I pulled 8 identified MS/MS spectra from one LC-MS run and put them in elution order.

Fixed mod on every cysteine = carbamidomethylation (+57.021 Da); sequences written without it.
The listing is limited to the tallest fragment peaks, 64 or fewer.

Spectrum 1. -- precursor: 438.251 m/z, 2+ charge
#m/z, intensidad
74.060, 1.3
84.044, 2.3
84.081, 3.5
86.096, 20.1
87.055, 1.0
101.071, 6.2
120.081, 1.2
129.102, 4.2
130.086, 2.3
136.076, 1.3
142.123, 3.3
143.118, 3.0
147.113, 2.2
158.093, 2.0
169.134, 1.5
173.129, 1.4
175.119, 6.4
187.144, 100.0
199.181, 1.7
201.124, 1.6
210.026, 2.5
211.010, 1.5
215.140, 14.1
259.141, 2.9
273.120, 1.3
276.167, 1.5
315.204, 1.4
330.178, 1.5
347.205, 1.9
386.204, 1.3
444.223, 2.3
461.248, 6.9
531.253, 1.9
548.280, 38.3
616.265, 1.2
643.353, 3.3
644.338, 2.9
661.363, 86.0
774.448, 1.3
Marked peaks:
y1 +R 175.119
y2 +T 276.167
y3 +A 347.205
y4 +N 461.248
y5 +S 548.280
y6 +I 661.363
y7 +I 774.448
b2 +TI 215.140
y1-NH3 158.093
y2-NH3 259.141
y3-NH3 330.178
y4-NH3 444.223
y5-NH3 531.253
y6-H2O 643.353
y6-NH3 644.338
a1 74.060
a2 187.144
internal-IS-CO 173.129
internal-IS 201.124
internal-SNA 273.120
internal-ISNA 386.204
imm L/I 86.096
imm N 87.055
Rank 1: TIISNATR [0.99]
Chemical formula: C36H66N12O13; Backbone bonds with an ion: 7 of 7; Source protein: prolycopene isomerase (KIW84_062501, A0A9D4W8L5); Location: 386-393; Protein's organism: Pisum sativum; Order not fixed by the main ion series: none

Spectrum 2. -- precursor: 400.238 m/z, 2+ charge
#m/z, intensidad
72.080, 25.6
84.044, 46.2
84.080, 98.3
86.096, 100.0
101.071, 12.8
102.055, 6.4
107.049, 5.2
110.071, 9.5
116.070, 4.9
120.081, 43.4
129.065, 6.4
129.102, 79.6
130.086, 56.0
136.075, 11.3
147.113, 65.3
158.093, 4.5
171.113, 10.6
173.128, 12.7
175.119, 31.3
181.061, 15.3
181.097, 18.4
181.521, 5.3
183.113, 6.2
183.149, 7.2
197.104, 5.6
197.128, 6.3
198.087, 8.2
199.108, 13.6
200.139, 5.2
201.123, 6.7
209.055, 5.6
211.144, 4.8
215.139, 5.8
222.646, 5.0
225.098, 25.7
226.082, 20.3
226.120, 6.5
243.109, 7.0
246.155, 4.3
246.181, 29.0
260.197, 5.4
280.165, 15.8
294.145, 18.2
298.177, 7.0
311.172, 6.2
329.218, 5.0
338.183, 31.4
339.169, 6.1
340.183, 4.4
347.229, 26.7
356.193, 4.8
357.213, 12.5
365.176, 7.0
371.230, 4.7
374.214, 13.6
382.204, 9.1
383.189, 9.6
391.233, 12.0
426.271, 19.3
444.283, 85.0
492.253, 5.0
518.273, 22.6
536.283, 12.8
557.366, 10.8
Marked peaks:
y1 +K 147.113
y2 +V 246.181
y3 +T 347.229
y4 +P 444.283
y4++ 222.646
y5 +L 557.366
b2 +QN 243.109
b3 +L 356.193
y1-H2O 129.102
y1-NH3 130.086
y3-H2O 329.218
y4-H2O 426.271
b2-H2O 225.098
b2-NH3 226.082
b3-H2O 338.183
b3-NH3 339.169
b5-H2O 536.283
a1 101.071
precursor-H2O++ 391.233
internal-PT-CO 171.113
internal-TV-CO 173.128
internal-PT-H2O 181.097
internal-TV-H2O 183.113
internal-LP-CO 183.149
internal-PT 199.108
internal-TV 201.123
internal-LP 211.144
internal-PTV-H2O 280.165
internal-PTV 298.177
imm V 72.080
imm Q-NH3 84.044
imm K-NH3 84.080
imm L/I 86.096
Rank 1: QNLPTVK [0.99]
Chemical formula: C35H62N10O11; Backbone bonds with an ion: 5 of 6; Source protein: magnesium chelatase (KIW84_062817, A0A9D4W9D3); Location: 75-81; Protein's organism: Pisum sativum; Order not fixed by the main ion series: Q1-N2

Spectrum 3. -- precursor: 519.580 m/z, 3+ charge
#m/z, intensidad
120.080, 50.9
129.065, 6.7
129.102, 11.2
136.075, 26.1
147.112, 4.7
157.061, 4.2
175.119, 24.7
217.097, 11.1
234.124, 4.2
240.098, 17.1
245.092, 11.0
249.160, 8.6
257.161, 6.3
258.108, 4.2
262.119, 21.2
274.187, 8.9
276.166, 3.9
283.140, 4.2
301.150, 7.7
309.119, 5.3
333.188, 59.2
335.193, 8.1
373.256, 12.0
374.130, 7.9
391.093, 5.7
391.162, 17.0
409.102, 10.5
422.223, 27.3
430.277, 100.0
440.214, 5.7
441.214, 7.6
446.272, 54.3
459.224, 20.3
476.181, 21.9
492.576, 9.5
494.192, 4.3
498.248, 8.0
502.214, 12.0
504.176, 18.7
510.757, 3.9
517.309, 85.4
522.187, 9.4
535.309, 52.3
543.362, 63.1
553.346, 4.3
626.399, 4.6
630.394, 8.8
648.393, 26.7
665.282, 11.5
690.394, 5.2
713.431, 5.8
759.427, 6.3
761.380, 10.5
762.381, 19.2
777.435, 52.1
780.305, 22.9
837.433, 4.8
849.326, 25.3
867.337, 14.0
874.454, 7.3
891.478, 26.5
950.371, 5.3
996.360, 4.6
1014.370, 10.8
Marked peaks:
y1 +R 175.119
y2 +V 274.187
y3 +V 373.256
y4 +G 430.277
y5 +L 543.362
y6 +M(ox) 690.394
y7 +S 777.435
b4 502.214
b5 +Y 665.282
b6 +D 780.305
b7 +S 867.337
b8 +M(ox) 1014.370
y2-NH3 257.161
y6-CH4SO 626.399
y7-CH4SO 713.431
b7-H2O 849.326
b8-CH4SO 950.371
b8-H2O 996.360
precursor-CH4SO+++ 498.248
imm Y 136.075
Rank 1: KDEEYDSM(ox)LGVVR [0.99]
Chemical formula: C65H105N17O25S; Backbone bonds with an ion: 9 of 12; Order not fixed by the main ion series: K1-E4
Probably mixed in: FNEIISSTK [z=2] - y1 147.112, b2 262.119, y3 335.193, b3 391.162, y4 422.223, y5 535.309, y6 648.393, y8 891.478

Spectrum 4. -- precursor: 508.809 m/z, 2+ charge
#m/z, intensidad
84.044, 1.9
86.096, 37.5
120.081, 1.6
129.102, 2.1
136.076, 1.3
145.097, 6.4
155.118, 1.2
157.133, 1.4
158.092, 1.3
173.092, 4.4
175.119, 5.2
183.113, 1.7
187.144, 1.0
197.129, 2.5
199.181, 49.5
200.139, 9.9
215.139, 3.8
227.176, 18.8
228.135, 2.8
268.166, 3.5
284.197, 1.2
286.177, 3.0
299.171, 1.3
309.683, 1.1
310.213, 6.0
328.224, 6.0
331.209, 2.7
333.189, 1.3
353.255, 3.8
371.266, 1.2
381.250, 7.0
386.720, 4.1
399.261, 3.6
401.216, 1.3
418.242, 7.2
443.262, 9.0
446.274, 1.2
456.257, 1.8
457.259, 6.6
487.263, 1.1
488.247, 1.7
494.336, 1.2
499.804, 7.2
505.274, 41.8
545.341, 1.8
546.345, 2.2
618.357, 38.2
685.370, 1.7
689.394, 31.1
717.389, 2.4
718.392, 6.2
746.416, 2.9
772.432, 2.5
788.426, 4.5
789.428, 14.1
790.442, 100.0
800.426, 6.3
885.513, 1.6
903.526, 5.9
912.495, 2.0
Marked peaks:
y1 +R 175.119
y3 +GV 331.209
y4 +S 418.242
y5 +S 505.274
y6 +I 618.357
y6++ 309.683
y7 +A 689.394
y8 +T 790.442
y9 +L 903.526
b2 +LL 227.176
b3 +T 328.224
b4 +A 399.261
y1-NH3 158.092
y4-NH3 401.216
y5-H2O 487.263
y5-NH3 488.247
y8-H2O 772.432
y8-H2O++ 386.720
y9-H2O 885.513
y9-H2O++ 443.262
b3-H2O 310.213
b4-H2O 381.250
b5-H2O 494.336
a2 199.181
a4 371.266
precursor-H2O++ 499.804
internal-TA-CO 145.097
internal-TA 173.092
internal-LT-CO 187.144
internal-LT-H2O 197.129
internal-LT 215.139
internal-LTA-H2O 268.166
internal-LTA 286.177
imm L/I 86.096
Rank 1: LLTAISSGVR [0.99]
Chemical formula: C44H81N13O14; Backbone bonds with an ion: 8 of 9; Source protein: Plastid-lipid-associated protein 12 (KIW84_066462, A0A9D5A8M4); Location: 232-241; Protein's organism: Pisum sativum; Order not fixed by the main ion series: G8-V9
Probably mixed in: NLAGDVIGTR [z=2] - b2 228.135, b3 299.171, y3 333.189, y4 446.274, y5 545.341, y7 717.389, y8 788.426

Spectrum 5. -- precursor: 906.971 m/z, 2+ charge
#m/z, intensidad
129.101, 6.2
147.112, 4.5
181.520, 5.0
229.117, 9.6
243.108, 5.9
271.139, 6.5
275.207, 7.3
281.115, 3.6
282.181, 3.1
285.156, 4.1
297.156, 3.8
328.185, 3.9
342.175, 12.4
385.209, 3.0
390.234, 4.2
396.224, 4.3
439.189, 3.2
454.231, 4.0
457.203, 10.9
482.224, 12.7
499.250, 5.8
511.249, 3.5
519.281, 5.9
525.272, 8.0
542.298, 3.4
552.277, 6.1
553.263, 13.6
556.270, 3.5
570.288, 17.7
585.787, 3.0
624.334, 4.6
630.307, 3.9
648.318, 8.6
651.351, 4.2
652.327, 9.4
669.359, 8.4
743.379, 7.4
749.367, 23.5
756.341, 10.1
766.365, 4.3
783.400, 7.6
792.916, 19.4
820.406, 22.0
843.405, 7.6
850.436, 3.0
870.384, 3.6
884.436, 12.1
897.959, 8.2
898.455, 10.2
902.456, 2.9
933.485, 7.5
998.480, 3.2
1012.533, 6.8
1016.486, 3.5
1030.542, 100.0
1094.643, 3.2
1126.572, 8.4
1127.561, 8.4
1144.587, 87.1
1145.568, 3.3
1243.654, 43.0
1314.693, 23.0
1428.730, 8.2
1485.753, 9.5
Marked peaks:
y1 +K 147.112
y2 +K 275.207
y3 +D 390.234
y4 +E 519.281
y5 +E 648.318
y6 +T 749.367
y7 +A 820.406
y8 +L 933.485
y9 +P 1030.542
y10 +N 1144.587
y11 +V 1243.654
y12 +A 1314.693
y13 +N 1428.730
y14 +G 1485.753
y14++ 743.379
y15++ +V 792.916
y16++ +D 850.436
b2 +LD 229.117
b3 +V 328.185
b4 +G 385.209
b5 +N 499.250
b6 +A 570.288
b7 +V 669.359
b8 +N 783.400
y1-H2O 129.101
y5-H2O 630.307
y9-H2O 1012.533
y10-H2O 1126.572
y10-NH3 1127.561
b5-NH3 482.224
b6-H2O 552.277
b6-NH3 553.263
b7-H2O 651.351
b7-NH3 652.327
b8-NH3 766.365
precursor-H2O++ 897.959
precursor-NH3++ 898.455
internal-GNA 243.108
internal-VGN 271.139
internal-PLA 282.181
internal-NAV 285.156
internal-VGNA 342.175
internal-NPLA 396.224
Rank 1: LDVGNAVNPLATEEDKK [0.99]
Chemical formula: C77H129N21O29; Backbone bonds with an ion: 16 of 16; Order not fixed by the main ion series: none

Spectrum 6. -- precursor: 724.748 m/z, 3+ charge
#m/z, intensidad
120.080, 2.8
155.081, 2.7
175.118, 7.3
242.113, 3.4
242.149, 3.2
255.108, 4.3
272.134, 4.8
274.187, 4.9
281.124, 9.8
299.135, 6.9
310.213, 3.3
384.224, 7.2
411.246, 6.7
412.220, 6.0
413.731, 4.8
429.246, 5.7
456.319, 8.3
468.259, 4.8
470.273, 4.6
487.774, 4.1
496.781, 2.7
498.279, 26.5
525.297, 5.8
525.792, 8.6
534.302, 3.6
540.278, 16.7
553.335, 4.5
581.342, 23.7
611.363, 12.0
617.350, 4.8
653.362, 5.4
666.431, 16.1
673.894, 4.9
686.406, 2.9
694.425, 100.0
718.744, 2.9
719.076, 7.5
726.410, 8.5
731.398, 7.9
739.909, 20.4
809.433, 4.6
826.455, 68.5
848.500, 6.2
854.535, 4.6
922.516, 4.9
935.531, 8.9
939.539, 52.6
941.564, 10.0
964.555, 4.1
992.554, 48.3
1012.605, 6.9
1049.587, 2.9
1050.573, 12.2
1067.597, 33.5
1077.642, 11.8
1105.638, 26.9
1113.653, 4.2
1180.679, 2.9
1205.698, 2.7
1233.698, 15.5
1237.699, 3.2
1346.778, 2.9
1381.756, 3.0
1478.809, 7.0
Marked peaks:
y1 +R 175.118
y2 +V 274.187
y3 +H 411.246
y4 +S 498.279
y5 +I 611.363
y7 +TN 826.455
y7++ 413.731
y8 +L 939.539
y8++ 470.273
y9 +Q 1067.597
y9++ 534.302
y10 +L 1180.679
y11 +G 1237.699
y13 +GS 1381.756
y14 +P 1478.809
y14++ 739.909
y19+++ 686.406
b2 +DR 272.134
b4 +PV 468.259
b5 +L 581.342
b6 +I 694.425
b8 +PG 848.500
b9 +S 935.531
b10 +G 992.554
b10++ 496.781
b11 +L 1105.638
b12 +Q 1233.698
b12++ 617.350
b13 +L 1346.778
b13++ 673.894
y7-NH3 809.433
y8-NH3 922.516
y9-H2O 1049.587
y9-NH3 1050.573
y9-H2O++ 525.297
y9-NH3++ 525.792
y14-NH3++ 731.398
b2-NH3 255.108
b10-H2O++ 487.774
a6 666.431
a10 964.555
a11 1077.642
a12 1205.698
precursor-H2O+++ 718.744
precursor-NH3+++ 719.076
internal-PG 155.081
internal-PGS 242.113
internal-LQ 242.149
internal-PGSG 299.135
internal-PVL 310.213
internal-PGSGL 412.220
internal-PGSGLQ 540.278
Rank 1: DRPVLIPGSGLQLTNISHVR [0.99]
Chemical formula: C95H162N30O28; Backbone bonds with an ion: 17 of 19; Source protein: Chloroplast stem-loop binding protein of 41 kDa a (KIW84_061687, A0A9D4W580); Location: 253-272; Protein's organism: Pisum sativum; Order not fixed by the main ion series: P3-V4, T14-N15

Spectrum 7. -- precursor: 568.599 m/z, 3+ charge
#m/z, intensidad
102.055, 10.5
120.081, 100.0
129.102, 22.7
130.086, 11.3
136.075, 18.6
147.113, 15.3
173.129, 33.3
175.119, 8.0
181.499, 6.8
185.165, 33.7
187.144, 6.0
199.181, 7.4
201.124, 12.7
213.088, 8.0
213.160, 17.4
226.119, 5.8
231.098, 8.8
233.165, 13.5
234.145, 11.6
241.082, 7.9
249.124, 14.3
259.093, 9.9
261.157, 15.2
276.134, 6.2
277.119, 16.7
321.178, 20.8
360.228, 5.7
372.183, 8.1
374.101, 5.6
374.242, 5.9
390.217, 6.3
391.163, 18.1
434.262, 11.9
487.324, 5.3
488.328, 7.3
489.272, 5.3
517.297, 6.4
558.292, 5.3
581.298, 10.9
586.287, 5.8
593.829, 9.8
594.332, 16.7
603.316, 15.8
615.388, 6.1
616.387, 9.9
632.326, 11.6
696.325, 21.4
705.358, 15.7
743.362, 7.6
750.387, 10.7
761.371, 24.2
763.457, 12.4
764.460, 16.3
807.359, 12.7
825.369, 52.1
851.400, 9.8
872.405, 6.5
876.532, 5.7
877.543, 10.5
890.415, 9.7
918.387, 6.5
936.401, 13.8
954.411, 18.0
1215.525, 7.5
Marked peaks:
y1 +K 147.113
y2 +S 234.145
y3 +S 321.178
y4 +L 434.262
y5 +M(ox) 581.298
y6 +D 696.325
y7 +E 825.369
y8 +E 954.411
y10 +NF 1215.525
b2 +VL 213.160
b3 +F 360.228
b4 +E 489.272
b5 +N 603.316
b6 +F 750.387
y1-H2O 129.102
y1-NH3 130.086
y5-CH4SO 517.297
y6-CH4SO 632.326
y7-CH4SO 761.371
y7-H2O 807.359
y8-CH4SO 890.415
y8-H2O 936.401
b5-NH3 586.287
a2 185.165
internal-LS-CO 173.129
internal-LS 201.124
internal-EE-CO 231.098
internal-EE-H2O 241.082
internal-FE-CO 249.124
internal-EE 259.093
internal-FE 277.119
internal-FEN 391.163
imm E 102.055
imm F 120.081
Rank 1: VLFENFEEDM(ox)LSSK [0.99]
Chemical formula: C75H114N16O27S; Backbone bonds with an ion: 12 of 13; Source protein: Rho termination factor-like N-terminal domain-containing protein (KIW84_061499, A0A9D5A4I8); Location: 95-108; Protein's organism: Pisum sativum; Order not fixed by the main ion series: V1-L2

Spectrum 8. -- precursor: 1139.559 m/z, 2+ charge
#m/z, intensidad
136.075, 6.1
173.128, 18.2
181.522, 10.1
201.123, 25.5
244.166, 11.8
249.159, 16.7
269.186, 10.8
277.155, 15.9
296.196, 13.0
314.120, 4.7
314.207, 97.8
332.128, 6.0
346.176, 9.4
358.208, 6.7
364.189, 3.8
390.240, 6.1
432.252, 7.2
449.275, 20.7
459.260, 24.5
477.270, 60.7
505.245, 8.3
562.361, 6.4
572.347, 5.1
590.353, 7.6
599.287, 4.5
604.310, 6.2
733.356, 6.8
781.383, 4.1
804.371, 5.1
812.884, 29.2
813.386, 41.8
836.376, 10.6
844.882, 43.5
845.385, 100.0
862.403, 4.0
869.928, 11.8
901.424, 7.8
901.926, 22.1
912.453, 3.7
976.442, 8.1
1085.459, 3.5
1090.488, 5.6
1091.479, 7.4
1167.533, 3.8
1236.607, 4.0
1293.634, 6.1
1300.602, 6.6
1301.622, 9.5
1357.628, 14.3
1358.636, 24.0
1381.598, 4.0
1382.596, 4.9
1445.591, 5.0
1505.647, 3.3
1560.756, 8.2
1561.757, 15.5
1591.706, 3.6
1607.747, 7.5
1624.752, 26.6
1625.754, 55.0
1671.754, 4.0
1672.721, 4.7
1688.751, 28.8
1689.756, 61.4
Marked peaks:
y2 +PK 244.166
y3 +N 358.208
y4 +M(ox) 505.245
y5 +V 604.310
y6 +E 733.356
y7 +E 862.403
y8 +N 976.442
y9 +N 1090.488
y11 +PL 1300.602
y12 +G 1357.628
y14 +SM(ox) 1591.706
y15 +P 1688.751
y15++ 844.882
y16++ +I 901.424
b2 +SI 201.123
b3 +L 314.207
b4 +Y 477.270
b5 +I 590.353
y12-CH4SO 1293.634
y15-CH4SO 1624.752
y15-NH3 1671.754
y15-CH4SO++ 812.884
y15-NH3++ 836.376
b3-H2O 296.196
b4-H2O 459.260
b5-H2O 572.347
a2 173.128
a4 449.275
a5 562.361
internal-LY-CO 249.159
internal-LY 277.155
internal-PSM(ox) 332.128
internal-ILY 390.240
internal-PSM(ox)GPL 599.287
imm Y 136.075
y15-CH4SO++ M+1 813.386
Rank 1: SILYIPSM(ox)GPLNNEEVM(ox)NPK [0.99]
Chemical formula: C99H160N24O33S2; Backbone bonds with an ion: 15 of 19; Source protein: Histidine kinase/HSP90-like ATPase domain-containing protein (KIW84_022757, A0A9D4YFN9); Location: 389-408; Protein's organism: Pisum sativum; Order not fixed by the main ion series: S1-I2, S7-M8, P10-L11, P19-K20

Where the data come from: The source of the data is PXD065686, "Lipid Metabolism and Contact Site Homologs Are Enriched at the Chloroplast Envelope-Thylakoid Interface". Sample source (organism): Lathyrus oleraceus. Conditions of this sample: material: chloroplast membrane fraction; extract: sucrose gradient membrane fraction, in-gel tryptic digest. The proteins underwent trypsin digestion. Which instrument? Orbitrap Eclipse.